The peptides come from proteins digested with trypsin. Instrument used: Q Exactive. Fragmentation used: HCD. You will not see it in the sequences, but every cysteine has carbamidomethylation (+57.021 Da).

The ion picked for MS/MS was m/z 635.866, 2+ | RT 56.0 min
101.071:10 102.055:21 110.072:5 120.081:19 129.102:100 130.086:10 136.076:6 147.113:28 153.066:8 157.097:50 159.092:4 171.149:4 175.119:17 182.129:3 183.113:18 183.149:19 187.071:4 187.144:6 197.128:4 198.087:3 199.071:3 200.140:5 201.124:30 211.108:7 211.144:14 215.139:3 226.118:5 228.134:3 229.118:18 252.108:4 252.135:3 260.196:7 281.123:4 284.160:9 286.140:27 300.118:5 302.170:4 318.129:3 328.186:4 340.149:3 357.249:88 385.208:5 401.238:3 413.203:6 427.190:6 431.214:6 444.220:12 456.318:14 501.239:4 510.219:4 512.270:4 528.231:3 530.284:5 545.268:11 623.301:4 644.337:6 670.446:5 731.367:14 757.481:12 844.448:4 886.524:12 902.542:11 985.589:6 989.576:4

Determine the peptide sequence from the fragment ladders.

For the precursor at m/z 635.866 in charge state 2+, the neutral mass is 1269.717 Da.

y series read C-terminus first; origin at water plus a proton (19.018):
y1 147.113: +128.095 = K
y2 260.196: +113.083 = L/I
y3 357.249: +97.053 = P
y4 456.318: +99.069 = V
y6 670.446: +214.128 = maybe L/I + T; order not shown
y7 757.481: +87.035 = S
y8 886.524: +129.043 = E
y9 985.589: +99.065 = V
Whole peptide (MH+) minus the last y ion: 285.14 = maybe E + R, or V + W; order not shown

With a proton (1.007) as the starting point, the b ladder from the N-terminus reads:
b? 157.097: +156.090 = maybe R, or G + V; order not shown
b? 286.140: +129.043 = E
b? 385.208: +99.068 = V

The steps fix (156.090 Da)EVES(214.128 Da)VPLK, where a mass stands for residues that they leave open. Mass does not tell L from I, so L stands for either.

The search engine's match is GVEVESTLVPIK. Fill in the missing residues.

156.090 = GV (calculated 156.090)
214.128 = TL (calculated 214.132)
Whole peptide: calculated 1269.718 Da, measured 1269.717.

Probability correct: 0.99
Marked peaks:
E immonium 102.055
a2 129.102
y1-NH3 130.086
y1 147.113
b2 157.097
internal PI-CO 183.149
internal TL-CO 187.144
internal VP 197.128
internal VE-CO 201.124
internal VE-H2O 211.108
internal PI 211.144
internal TL 215.139
internal VE 229.118
y2 260.196
internal STL-H2O 284.160
b3 286.140
internal EST-H2O 300.118
internal STL 302.170
internal EST 318.129
internal VEV 328.186
y3 357.249
b4 385.208
internal STLV 401.238
internal ESTL 431.214
y4 456.318
y6 670.446
y7 757.481
y8 886.524
y9 985.589